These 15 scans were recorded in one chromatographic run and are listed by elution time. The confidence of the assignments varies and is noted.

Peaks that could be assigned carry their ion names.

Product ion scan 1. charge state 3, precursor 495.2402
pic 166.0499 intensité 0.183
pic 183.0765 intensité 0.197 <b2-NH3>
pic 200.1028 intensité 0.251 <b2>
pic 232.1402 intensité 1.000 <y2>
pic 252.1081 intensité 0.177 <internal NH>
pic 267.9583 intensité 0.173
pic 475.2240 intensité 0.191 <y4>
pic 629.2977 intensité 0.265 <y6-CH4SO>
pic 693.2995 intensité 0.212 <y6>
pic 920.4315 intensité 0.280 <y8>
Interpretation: AQINHNIAM[Oxidation]QN[Deamidated]GR (prob. 90%)

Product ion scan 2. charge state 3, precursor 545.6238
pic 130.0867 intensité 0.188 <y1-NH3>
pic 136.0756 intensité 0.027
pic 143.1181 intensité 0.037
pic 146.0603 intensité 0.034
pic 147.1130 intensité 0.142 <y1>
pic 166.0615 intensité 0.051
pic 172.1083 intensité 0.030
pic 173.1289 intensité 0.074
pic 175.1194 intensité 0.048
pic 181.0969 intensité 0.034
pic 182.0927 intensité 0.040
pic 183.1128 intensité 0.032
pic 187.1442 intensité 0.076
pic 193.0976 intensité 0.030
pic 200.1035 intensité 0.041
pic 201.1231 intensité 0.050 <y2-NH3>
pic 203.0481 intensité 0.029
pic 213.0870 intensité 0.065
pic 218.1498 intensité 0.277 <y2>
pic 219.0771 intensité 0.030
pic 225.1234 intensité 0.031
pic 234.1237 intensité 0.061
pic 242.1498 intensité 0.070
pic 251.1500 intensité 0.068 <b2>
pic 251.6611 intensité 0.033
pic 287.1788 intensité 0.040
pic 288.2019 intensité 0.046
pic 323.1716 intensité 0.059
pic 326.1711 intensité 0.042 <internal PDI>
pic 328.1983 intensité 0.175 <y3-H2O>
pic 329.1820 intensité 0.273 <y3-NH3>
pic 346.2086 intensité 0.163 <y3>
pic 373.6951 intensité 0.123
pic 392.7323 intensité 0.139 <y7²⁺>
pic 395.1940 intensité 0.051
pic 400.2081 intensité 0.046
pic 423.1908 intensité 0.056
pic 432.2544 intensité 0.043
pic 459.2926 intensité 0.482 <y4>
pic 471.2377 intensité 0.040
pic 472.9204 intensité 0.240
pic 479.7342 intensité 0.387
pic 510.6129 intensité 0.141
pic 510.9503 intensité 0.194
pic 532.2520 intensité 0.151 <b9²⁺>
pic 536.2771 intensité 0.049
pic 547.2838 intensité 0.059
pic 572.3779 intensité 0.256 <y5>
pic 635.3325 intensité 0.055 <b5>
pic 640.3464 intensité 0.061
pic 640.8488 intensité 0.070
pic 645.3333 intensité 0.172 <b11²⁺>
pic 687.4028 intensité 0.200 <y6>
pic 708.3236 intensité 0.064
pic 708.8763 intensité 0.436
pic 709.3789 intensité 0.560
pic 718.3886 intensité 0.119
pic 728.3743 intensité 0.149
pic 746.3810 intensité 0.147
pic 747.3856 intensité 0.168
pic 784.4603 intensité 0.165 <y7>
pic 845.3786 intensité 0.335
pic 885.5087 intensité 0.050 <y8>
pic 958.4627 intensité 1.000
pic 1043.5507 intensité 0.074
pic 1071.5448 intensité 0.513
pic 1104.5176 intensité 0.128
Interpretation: IHVM[Carbamidomethyl]PDTPDILQAK (prob. 60%); else [Carbamidomethyl]-IHVMPDTPDILQAK (prob. 10%); else IHVMPD[Carbamidomethyl]TPDILQAK (prob. 5%)
Same sequence; the site is what is uncertain.

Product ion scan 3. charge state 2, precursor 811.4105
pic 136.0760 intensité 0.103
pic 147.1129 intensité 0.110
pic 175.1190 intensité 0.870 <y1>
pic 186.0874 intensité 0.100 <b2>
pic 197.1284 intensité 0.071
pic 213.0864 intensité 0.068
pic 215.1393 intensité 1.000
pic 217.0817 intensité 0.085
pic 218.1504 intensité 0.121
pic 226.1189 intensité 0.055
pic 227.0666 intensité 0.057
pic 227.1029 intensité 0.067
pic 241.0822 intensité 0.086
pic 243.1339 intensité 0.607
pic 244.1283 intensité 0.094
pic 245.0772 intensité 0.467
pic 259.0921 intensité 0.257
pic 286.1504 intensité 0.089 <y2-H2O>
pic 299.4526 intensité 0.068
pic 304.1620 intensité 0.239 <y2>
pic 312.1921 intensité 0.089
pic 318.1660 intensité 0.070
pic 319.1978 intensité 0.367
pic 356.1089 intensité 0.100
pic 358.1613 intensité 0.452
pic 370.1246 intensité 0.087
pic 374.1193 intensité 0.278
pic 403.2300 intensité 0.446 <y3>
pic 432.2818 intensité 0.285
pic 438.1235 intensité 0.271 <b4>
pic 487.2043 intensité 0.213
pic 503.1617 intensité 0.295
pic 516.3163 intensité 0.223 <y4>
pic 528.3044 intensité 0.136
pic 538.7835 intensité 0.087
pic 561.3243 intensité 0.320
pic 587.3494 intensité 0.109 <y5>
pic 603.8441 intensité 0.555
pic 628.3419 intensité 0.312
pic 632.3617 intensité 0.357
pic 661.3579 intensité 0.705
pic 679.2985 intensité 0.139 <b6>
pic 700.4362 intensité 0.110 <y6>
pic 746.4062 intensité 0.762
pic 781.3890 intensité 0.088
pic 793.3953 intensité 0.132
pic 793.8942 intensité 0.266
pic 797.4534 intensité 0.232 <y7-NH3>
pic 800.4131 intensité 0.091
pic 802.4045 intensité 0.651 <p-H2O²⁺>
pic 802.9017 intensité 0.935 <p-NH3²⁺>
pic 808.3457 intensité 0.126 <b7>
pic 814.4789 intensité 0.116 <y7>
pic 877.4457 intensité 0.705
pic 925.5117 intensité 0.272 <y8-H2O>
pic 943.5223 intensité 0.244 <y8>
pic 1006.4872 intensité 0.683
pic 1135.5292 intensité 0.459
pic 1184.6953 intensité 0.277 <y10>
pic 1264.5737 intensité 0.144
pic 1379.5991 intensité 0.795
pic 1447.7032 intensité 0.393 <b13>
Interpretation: ANDDLKENIAIVER with a sodium ion in place of a proton (+21.982 Da) (unlocalised) (prob. 90%)

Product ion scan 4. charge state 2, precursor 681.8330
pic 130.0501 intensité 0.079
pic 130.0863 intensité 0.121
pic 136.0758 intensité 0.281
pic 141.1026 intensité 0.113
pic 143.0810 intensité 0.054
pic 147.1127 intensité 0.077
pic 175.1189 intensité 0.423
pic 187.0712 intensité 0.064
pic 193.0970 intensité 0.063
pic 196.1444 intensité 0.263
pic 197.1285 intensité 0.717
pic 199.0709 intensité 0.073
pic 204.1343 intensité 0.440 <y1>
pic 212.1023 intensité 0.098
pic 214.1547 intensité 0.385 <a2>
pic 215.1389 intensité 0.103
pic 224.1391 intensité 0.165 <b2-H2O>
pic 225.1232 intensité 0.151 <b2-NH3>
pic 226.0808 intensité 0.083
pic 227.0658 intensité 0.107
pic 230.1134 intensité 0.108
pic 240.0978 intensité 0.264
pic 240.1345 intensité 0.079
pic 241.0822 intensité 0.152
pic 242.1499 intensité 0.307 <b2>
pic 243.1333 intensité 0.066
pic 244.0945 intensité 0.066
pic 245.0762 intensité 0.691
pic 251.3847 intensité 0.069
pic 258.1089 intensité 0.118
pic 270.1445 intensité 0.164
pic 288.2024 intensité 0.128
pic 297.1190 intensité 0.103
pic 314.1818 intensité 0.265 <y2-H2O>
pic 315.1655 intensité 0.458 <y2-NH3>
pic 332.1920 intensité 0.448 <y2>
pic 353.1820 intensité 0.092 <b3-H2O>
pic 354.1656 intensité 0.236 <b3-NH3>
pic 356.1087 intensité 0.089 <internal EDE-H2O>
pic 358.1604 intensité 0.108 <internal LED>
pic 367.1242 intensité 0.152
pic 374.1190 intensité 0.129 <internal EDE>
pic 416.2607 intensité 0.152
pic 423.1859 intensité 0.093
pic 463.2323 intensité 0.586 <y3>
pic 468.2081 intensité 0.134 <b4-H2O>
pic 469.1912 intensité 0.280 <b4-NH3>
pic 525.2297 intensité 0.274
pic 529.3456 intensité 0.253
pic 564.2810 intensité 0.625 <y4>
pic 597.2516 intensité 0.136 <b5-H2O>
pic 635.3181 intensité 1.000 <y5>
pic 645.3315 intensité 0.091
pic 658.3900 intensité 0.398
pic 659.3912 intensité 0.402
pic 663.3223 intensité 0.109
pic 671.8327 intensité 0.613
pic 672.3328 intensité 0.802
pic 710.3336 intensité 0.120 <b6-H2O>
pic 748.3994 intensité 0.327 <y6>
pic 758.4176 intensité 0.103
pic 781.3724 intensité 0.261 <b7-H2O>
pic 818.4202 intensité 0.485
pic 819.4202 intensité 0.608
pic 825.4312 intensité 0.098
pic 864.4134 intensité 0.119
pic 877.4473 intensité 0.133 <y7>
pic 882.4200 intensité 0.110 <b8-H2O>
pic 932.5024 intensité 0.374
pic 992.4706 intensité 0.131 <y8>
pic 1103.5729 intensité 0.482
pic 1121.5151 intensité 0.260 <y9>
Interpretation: QLEDELATMQK[Carbamidomethyl] (prob. 55%)

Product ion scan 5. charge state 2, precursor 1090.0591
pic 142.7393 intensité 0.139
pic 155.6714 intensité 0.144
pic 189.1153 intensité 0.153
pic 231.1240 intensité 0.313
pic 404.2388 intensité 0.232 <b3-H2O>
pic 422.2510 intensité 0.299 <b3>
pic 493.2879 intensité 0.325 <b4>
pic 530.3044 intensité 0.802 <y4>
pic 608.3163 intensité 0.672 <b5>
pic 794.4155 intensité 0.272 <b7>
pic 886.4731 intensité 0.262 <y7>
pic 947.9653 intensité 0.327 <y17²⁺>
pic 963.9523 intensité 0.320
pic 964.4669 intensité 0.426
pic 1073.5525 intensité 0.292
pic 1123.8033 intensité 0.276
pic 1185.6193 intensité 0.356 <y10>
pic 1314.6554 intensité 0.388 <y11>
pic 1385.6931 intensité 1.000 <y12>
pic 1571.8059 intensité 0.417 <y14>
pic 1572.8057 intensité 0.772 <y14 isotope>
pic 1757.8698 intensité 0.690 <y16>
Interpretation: [Formyl]-KKHADSVAELGEQIDNLQR (prob. 70%); else K[Formyl]KHADSVAELGEQIDNLQR (prob. 10%); else KK[Formyl]HADSVAELGEQIDNLQR (prob. 10%)
Same sequence; the site is what is uncertain.

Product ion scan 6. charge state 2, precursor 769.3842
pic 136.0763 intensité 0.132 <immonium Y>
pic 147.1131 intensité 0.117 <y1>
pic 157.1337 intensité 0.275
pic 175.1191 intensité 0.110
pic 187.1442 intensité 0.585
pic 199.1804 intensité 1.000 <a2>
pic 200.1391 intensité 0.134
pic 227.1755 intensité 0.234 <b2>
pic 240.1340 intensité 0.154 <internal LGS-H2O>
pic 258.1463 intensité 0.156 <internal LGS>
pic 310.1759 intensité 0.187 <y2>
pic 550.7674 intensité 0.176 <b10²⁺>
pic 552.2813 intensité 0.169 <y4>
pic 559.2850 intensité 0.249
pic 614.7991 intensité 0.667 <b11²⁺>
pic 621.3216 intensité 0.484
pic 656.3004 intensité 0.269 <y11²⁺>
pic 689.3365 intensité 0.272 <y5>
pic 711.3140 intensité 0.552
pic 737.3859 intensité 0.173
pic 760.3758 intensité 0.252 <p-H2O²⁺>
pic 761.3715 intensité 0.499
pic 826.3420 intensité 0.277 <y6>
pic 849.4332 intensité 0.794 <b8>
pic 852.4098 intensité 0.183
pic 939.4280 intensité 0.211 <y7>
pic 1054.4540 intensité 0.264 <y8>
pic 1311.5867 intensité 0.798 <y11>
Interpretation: LLGSLDIDHNQYK, carrying a sodium ion in place of a proton (+21.982 Da) at an undetermined site (prob. 90%)

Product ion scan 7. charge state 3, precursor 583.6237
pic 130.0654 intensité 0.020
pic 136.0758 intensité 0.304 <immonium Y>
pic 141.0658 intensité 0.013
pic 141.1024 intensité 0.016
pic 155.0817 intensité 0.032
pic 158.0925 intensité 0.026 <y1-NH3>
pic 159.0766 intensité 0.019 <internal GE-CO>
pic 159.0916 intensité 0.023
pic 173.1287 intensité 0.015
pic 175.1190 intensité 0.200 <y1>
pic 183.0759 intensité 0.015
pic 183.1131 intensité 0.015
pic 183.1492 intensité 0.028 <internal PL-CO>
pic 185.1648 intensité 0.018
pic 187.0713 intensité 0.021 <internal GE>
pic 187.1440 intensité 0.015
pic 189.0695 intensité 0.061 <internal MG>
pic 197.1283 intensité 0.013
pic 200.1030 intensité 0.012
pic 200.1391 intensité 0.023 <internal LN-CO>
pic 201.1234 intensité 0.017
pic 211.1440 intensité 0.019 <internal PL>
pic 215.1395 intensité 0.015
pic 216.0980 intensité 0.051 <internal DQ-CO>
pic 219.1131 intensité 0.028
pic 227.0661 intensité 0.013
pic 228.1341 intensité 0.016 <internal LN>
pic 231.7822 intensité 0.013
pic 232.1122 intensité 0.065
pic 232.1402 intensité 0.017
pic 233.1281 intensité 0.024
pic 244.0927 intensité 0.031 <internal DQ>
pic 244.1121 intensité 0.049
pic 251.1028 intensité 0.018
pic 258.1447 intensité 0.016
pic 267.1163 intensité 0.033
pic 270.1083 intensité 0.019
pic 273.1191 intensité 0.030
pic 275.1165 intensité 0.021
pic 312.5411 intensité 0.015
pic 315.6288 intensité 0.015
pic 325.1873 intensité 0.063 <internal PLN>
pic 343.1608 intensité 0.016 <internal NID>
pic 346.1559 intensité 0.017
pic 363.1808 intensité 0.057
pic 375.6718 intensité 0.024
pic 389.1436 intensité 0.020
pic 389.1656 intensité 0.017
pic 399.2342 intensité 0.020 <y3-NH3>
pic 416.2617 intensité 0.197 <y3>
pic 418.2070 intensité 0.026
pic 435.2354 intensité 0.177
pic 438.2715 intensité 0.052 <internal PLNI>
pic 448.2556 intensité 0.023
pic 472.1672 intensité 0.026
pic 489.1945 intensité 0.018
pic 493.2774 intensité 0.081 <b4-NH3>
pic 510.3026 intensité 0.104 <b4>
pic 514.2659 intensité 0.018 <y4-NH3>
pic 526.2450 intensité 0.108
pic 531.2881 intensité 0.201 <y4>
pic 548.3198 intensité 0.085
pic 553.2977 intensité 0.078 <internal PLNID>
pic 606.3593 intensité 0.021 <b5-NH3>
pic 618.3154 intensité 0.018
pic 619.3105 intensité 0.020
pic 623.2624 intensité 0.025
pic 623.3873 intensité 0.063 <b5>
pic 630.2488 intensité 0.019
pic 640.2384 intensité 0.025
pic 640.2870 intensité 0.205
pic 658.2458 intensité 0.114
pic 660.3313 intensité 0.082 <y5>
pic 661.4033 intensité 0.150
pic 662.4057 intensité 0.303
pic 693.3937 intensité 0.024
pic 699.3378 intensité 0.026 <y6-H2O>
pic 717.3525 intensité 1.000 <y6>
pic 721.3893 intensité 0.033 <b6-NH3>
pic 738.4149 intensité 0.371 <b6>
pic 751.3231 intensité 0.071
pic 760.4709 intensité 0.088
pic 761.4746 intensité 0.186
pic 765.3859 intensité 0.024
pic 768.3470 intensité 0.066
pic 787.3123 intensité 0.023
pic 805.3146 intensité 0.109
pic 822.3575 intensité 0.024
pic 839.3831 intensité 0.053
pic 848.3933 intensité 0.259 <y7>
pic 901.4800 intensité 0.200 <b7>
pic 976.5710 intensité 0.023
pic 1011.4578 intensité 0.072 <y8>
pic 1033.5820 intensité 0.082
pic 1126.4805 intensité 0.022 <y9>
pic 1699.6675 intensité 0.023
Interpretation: [Carbamidomethyl]-KPLNIDYMGEDQLR (prob. 65%)

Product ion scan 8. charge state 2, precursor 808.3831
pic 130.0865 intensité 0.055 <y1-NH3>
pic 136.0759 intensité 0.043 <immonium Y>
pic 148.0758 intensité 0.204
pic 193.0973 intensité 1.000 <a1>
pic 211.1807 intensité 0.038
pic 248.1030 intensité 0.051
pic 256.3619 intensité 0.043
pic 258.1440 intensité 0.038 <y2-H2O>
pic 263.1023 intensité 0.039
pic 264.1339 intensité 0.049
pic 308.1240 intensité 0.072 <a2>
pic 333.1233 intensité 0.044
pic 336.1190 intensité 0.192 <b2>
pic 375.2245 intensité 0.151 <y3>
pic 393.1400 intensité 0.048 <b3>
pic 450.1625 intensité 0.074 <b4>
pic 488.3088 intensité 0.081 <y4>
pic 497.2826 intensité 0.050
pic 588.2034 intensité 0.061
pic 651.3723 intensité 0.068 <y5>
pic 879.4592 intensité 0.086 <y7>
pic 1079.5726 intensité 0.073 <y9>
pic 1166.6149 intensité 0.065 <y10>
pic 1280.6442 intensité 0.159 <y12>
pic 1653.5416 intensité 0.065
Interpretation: [Carbamidomethyl]-YDGGSSINNYIVEK (prob. 70%)

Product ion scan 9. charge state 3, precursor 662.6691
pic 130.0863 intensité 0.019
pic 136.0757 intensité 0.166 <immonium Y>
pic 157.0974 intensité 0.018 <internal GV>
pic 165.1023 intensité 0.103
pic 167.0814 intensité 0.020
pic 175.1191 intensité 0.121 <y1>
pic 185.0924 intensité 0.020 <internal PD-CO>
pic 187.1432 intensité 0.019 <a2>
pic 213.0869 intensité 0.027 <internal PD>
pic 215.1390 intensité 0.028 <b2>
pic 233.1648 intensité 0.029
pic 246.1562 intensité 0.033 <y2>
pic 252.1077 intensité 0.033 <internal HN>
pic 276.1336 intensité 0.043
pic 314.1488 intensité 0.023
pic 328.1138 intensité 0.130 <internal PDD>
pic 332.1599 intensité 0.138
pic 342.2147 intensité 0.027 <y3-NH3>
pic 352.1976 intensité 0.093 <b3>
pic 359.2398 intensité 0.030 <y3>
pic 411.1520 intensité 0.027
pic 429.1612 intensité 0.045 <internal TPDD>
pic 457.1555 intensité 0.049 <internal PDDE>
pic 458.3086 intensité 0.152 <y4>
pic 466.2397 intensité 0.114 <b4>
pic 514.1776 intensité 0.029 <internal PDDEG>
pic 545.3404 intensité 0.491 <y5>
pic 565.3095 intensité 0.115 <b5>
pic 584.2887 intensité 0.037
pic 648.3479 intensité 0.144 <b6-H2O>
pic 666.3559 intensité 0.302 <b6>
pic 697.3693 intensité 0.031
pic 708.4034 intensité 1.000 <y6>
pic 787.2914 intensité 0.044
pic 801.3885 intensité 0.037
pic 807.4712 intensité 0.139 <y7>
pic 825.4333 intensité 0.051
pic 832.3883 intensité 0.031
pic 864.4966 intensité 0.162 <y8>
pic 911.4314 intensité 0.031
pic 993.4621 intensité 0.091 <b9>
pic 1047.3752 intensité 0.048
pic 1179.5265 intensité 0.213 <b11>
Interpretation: TIHNVTPDDEGVYSVIAR (prob. 99%)

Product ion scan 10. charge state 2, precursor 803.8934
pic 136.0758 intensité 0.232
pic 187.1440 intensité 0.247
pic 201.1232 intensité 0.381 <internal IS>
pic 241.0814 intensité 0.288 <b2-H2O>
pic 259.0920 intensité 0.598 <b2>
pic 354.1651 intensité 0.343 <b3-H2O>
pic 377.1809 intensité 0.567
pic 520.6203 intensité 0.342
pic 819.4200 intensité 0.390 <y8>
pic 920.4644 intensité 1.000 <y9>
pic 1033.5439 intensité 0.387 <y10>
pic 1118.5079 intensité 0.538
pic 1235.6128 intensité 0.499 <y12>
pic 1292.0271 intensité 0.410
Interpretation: EEISDLTEQLGSTGK (prob. 90%)

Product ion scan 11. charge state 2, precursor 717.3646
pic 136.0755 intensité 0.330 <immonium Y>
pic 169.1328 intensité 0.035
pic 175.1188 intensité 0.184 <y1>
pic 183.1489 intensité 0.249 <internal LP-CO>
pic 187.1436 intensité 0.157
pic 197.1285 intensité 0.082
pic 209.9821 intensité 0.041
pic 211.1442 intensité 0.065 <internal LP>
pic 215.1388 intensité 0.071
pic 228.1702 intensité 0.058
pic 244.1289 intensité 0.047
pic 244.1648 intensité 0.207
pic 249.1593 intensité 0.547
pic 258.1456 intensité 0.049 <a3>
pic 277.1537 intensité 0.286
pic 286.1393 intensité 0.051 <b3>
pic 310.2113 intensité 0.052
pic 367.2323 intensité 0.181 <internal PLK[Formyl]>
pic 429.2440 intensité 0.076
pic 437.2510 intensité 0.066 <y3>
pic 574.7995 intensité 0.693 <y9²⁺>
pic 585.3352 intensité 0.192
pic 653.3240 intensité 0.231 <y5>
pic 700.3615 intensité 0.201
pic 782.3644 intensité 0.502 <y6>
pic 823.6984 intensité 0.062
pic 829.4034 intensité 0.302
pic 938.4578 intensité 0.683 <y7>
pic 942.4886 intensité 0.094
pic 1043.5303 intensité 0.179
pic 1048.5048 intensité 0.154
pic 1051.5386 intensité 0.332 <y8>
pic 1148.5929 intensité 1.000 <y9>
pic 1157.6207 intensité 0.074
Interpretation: DGLPLK[Formyl]ESEYVR (prob. 90%)

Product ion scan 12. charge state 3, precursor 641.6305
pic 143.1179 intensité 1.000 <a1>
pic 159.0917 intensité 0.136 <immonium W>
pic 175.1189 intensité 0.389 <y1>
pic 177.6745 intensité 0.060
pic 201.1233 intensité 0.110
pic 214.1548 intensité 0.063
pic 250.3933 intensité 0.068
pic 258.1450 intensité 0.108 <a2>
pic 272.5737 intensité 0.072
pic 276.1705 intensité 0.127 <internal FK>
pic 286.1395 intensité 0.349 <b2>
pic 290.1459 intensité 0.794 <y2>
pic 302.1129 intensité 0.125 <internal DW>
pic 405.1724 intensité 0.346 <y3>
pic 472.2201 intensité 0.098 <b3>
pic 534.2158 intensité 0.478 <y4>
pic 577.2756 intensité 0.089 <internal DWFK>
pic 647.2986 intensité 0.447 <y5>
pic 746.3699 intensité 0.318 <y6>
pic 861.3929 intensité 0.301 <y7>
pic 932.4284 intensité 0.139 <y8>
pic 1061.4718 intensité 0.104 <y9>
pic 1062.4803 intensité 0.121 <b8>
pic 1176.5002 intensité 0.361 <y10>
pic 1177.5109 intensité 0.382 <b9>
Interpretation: [Carbamidomethyl]-IDWFKDEADVLEDDR (prob. 75%)

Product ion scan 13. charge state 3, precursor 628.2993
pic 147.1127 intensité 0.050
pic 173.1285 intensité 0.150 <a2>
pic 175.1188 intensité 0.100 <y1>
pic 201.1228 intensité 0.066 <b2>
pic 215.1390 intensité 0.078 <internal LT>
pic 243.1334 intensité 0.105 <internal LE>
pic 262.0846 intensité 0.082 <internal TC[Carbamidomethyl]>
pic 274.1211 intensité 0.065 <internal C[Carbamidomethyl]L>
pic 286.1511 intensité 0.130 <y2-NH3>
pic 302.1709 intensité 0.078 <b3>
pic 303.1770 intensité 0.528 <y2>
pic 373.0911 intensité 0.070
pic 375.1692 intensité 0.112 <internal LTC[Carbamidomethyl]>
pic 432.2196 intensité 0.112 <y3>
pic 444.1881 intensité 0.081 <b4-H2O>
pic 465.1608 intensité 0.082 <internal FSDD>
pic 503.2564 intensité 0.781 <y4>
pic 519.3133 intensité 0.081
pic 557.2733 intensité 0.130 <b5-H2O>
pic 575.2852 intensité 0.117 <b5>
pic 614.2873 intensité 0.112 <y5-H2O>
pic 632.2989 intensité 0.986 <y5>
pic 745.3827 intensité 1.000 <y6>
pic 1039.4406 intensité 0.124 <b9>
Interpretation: SLTC[Carbamidomethyl]LFSDDVLEAEQR (prob. 99%)

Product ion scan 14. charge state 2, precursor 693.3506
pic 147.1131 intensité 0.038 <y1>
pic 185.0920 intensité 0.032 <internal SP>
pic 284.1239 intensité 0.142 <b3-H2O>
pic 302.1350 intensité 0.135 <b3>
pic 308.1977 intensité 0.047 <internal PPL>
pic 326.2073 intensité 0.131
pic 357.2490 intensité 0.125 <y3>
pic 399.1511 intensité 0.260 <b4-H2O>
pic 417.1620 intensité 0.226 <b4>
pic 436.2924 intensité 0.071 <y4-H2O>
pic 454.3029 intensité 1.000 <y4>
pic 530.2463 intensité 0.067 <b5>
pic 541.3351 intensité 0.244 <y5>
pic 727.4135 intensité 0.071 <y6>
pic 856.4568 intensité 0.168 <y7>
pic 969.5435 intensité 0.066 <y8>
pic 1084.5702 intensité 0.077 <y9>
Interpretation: [Formyl]-SSVDLEWSPPLK (prob. 85%)

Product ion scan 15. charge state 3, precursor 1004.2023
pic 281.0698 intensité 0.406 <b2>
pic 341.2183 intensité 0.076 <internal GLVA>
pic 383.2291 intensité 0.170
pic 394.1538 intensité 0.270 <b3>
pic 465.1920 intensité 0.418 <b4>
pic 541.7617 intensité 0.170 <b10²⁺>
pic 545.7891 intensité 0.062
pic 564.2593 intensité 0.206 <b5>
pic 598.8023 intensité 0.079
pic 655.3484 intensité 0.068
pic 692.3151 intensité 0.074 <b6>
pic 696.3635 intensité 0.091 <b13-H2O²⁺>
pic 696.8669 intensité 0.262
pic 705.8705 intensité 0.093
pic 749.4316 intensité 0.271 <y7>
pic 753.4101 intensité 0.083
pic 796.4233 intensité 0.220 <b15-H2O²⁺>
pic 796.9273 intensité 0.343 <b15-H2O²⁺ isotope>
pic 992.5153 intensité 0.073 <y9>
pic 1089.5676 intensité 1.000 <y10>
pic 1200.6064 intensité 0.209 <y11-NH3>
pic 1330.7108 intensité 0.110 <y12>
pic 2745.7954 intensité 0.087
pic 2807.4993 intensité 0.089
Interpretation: C[Pyro-carbamidomethyl]HLAVQGPVHILTLSALQPQDSGLVAFR (prob. 40%)

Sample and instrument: This one is from Mus musculus. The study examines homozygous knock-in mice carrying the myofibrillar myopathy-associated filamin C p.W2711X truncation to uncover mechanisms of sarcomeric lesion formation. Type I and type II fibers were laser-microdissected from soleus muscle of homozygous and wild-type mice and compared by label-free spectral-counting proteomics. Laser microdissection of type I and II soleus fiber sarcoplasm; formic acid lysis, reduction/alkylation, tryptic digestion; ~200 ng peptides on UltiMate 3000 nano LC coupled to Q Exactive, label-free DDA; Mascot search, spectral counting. Experimental condition: material: soleus muscle fiber sarcoplasm, laser-microdissected; extract: tryptic digest. Protein digestion was performed with trypsin. Note that the instrument was Q Exactive.